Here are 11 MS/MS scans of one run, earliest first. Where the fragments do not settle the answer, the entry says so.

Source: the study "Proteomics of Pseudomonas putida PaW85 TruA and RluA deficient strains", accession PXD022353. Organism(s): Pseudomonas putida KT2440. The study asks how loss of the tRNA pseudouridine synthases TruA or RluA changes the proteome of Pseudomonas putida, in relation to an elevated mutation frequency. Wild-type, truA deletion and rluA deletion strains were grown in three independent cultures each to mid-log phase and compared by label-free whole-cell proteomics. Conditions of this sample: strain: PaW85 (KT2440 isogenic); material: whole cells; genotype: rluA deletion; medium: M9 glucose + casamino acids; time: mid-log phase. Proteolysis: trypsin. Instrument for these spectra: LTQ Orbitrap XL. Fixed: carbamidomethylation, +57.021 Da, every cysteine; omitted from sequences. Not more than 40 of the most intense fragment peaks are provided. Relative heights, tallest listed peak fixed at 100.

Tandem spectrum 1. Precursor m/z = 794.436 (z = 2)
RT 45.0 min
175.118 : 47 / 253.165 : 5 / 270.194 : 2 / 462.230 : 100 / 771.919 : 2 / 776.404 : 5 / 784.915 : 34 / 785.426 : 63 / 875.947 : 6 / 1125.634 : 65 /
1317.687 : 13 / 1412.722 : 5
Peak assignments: 175.118 [y1 +R], 462.230 [y4 +TGE], 1317.687 [y14], 270.194 [b2 +LR], 1125.634 [b12], 1412.722 [b15 +TGE], 253.165 [b2-NH3], 784.915 [prec-H2O++], 785.426 [prec-NH3++]
ID: LRVGAAVGTGKDTGER isolated at M+1
Confidence: 0.60
Not ruled out: another sequence or form [0.40]

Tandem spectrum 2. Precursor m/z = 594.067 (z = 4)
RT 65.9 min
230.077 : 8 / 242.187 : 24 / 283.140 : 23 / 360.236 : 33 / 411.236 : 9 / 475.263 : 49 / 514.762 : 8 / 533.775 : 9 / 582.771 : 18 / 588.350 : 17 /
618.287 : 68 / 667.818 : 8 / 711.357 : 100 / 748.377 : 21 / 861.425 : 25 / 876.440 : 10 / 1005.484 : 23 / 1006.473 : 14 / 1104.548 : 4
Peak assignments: 360.236 [y3 +GRK], 475.263 [y4 +N(deam)], 588.350 [y5 +L], 748.377 [y6 +C], 876.440 [y7 +Q], 1005.484 [y8 +E], 1104.548 [y9 +V], 861.425 [y14++], 711.357 [y18+++], 533.775 [y18++++], 242.187 [b2 +LK], 283.140 [int PGQ], 411.236 [int KPGQ], 618.287 [int PQQTY]
ID: LKPGQKPQQTYVEQCLN(deam)GRK
Confidence: 0.90
Not ruled out: n/a
Calculated monoisotopic mass: 2372.2271 Da | Bond coverage: 9 of 19 | Protein: Pyruvate dehydrogenase E1 component (aceE, Q88QZ5) | Protein positions: 770-789 | Taxon: Pseudomonas putida

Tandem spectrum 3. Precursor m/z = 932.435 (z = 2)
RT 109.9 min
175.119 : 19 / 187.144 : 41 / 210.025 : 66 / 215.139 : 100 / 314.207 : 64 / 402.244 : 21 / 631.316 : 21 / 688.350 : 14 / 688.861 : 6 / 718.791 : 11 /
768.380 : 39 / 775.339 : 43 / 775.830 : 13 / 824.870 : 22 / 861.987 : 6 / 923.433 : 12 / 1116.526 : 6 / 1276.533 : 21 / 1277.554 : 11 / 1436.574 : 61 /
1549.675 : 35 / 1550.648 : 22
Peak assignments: 175.119 [y1 +R], 402.244 [y3 +LN], 631.316 [y5 +ND], 768.380 [y6 +H], 1116.526 [y9 +NAY], 1276.533 [y10 +C], 1436.574 [y11 +C], 718.791 [y11++], 1549.675 [y12 +L], 775.339 [y12++], 824.870 [y13++ +V], 215.139 [b2 +TL], 314.207 [b3 +V], 187.144 [a2], 923.433 [prec-NH3++]
ID: TLVLCCNAYHNDLNR isolated at M+1
Confidence: 0.99
Not ruled out: n/a
Calculated monoisotopic mass: 1861.8563 Da | Bond coverage: 9 of 14 | Protein: Oxidoreductase (PP_5273, Q88CA8) | Protein positions: 233-247 | Taxon: Pseudomonas putida

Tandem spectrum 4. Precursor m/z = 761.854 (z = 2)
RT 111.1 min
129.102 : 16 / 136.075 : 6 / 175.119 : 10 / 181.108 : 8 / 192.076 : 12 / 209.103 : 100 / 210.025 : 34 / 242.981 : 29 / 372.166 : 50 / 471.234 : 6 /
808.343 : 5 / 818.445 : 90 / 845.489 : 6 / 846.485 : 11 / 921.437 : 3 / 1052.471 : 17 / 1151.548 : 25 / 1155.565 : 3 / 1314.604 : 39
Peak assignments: 808.343 [y7], 921.437 [y8 +L], 1052.471 [y9 +M], 1151.548 [y10 +V], 1314.604 [y11 +Y], 209.103 [b2 +AH], 372.166 [b3 +Y], 471.234 [b4 +V], 129.102 [y1-H2O], 181.108 [a2], 136.075 [Y immonium]
ID: AHYVMLN(deam)VECTGK
Confidence: 0.80
Not ruled out: another sequence or form [0.20]

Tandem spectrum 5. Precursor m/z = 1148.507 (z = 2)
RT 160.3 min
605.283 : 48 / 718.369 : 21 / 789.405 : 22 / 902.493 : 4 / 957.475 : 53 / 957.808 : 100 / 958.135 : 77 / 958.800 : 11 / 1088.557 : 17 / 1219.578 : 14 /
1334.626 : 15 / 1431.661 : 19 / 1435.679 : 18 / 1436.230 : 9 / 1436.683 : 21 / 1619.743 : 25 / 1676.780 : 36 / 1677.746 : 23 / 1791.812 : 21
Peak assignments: 605.283 [y5], 718.369 [y6 +L], 789.405 [y7 +A], 902.493 [y8 +L], 1088.557 [y10 +GE], 1334.626 [y12 +DM], 1435.679 [y13 +T], 1619.743 [y15 +PS], 1676.780 [y16 +G], 1791.812 [y17 +D], 1436.683 [y13 isotope]
ID: GDIM(ox)ADGPSTDMGELALGQNMR isolated at M+1
Confidence: 0.99
Not ruled out: n/a
Calculated monoisotopic mass: 2293.9977 Da | Bond coverage: 10 of 21 | Protein: DNA-directed RNA polymerase subunit beta (rpoB, Q88QP2) | Protein positions: 785-806 | Taxon: Pseudomonas putida

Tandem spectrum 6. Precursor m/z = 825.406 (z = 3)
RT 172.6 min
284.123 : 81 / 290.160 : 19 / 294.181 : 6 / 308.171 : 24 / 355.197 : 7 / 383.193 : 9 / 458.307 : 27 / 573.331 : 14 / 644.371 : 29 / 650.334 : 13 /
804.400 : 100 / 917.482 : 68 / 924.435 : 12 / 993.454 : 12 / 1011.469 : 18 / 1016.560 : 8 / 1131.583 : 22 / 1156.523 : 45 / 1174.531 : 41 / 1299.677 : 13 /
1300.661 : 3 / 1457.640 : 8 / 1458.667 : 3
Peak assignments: 458.307 [y4], 573.331 [y5 +D], 644.371 [y6 +A], 804.400 [y7 +C], 917.482 [y8 +L], 1016.560 [y9 +V], 1131.583 [y10 +D], 1299.677 [y12 +PA], 650.334 [y12++], 924.435 [b9], 1011.469 [b10 +S], 1174.531 [b11 +Y], 1457.640 [b14 +PAD], 993.454 [b10-H2O], 1156.523 [b11-H2O], 284.123 [int PAD], 383.193 [int PADV]
ID: GATVVTHEESYPADVLCADGLIR isolated at M+1
Confidence: 0.90
Not ruled out: n/a
Calculated monoisotopic mass: 2472.1955 Da | Bond coverage: 10 of 22 | Protein: D-hydantoinase/dihydropyrimidinase (pydB, A0A140FWK2) | Protein positions: 7-29 | Taxon: Pseudomonas putida

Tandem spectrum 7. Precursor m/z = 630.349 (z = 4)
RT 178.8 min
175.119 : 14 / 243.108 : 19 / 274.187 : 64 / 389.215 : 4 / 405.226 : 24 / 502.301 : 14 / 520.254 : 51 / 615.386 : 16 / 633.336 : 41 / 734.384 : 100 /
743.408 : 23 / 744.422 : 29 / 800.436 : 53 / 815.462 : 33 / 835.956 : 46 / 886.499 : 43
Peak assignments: 175.119 [y1 +R], 274.187 [y2 +V], 405.226 [y3 +M], 520.254 [y4 +D], 633.336 [y5 +L], 734.384 [y6 +T], 243.108 [b2 +NQ], 743.408 [b14++], 800.436 [b15++ +N], 835.956 [b16++ +A]
ID: NQIGHLTLNRPAGLNALTLDMVR isolated at M+1
Confidence: 0.90
Not ruled out: n/a
Calculated monoisotopic mass: 2516.3646 Da | Bond coverage: 10 of 22 | Protein: 3-hydroxyisobutyryl-CoA hydrolase (PP_3491, Q88H70) | Protein positions: 20-42 | Taxon: Pseudomonas putida

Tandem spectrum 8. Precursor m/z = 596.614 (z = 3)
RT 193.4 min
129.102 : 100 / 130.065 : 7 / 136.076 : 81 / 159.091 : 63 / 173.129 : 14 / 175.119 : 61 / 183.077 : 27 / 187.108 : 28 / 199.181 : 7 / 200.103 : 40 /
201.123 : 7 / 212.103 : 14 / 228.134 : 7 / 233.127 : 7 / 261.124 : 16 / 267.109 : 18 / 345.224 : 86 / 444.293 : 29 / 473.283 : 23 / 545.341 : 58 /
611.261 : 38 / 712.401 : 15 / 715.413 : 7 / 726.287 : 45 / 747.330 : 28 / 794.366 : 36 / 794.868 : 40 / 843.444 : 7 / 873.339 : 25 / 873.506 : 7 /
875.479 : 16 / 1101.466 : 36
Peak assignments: 175.119 [y1 +R], 611.261 [y4 +FCE], 726.287 [y5 +D], 1101.466 [y8 +DLF], 794.366 [y13++], 200.103 [b2 +AQ], 183.077 [b2-NH3], 212.103 [int GGP], 794.868 [y13++ isotope]
ID: AQGGPFKDLFDFCER isolated at M+1
Confidence: 0.90
Not ruled out: n/a
Calculated monoisotopic mass: 1785.8145 Da | Bond coverage: 5 of 14 | Protein: DNA polymerase III subunit alpha (dnaEA, Q88MG5) | Protein positions: 856-870 | Taxon: Pseudomonas putida

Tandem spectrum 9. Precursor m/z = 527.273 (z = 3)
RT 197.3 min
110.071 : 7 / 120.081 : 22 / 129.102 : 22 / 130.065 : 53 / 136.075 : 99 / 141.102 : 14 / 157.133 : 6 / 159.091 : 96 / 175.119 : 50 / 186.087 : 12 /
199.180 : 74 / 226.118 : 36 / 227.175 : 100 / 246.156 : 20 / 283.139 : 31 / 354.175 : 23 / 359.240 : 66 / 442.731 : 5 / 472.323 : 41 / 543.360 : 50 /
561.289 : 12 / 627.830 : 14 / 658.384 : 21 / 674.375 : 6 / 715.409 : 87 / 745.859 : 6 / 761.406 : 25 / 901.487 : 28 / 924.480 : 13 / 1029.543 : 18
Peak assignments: 561.289 [y5], 674.375 [y6 +L], 761.406 [y7 +S], 186.087 [b2 +AN], 129.102 [y1-H2O], 136.075 [Y immonium]
ID: ANLADAVYSLDEIGK isolated at M+1
Confidence: 0.90
Not ruled out: n/a
Calculated monoisotopic mass: 1577.7937 Da | Bond coverage: 4 of 14 | Protein: Protein-glutamate methylesterase/protein-glutamine glutaminase of group 1 operon (cheB1, Q88EW5) | Protein positions: 349-363 | Taxon: Pseudomonas putida

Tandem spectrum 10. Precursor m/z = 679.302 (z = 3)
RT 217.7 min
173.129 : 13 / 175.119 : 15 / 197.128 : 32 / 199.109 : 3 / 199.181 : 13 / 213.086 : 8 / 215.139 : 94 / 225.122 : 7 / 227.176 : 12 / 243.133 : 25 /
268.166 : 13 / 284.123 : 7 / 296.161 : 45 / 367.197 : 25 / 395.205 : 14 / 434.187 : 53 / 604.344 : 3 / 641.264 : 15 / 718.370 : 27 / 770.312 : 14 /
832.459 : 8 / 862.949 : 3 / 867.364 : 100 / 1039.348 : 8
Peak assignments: 175.119 [y1 +R], 395.205 [y3 +GY], 641.264 [y5 +MD], 770.312 [y6 +E], 867.364 [y7 +P], 434.187 [y7++], 227.176 [b2 +LL], 199.181 [a2]
ID: LLM(ox)VFTDAEMPEMDGYR isolated at M+2
Confidence: 0.45
Not ruled out: LLMVFTDAEM(ox)PEMDGYR isolated at M+2 [0.45]
The doubt is over which residue is modified.
Protein: CheV-like chemotaxis protein (PP_2128, Q88L09) | Protein positions: 232-248 | Taxon: Pseudomonas putida

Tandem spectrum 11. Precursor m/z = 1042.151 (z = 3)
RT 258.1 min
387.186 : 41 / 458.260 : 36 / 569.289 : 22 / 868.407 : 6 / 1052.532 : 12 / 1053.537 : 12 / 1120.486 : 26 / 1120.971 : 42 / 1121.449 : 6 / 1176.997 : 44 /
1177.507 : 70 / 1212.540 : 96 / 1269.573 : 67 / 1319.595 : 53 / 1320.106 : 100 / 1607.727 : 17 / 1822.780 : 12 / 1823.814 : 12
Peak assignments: 868.407 [y8], 1053.537 [y10 +GK], 1607.727 [y14], 1823.814 [y16 +SE], 1120.971 [y20++], 1177.507 [y21++ +L], 1269.573 [y23++ +LA], 1320.106 [y24++ +T], 387.186 [b4], 569.289 [b6-H2O], 1120.486 [b21-NH3++]
ID: LGTDVTLALDCAASEFYEDGKYN(deam)LSGEGK
Confidence: 0.80
Not ruled out: another sequence or form [0.20]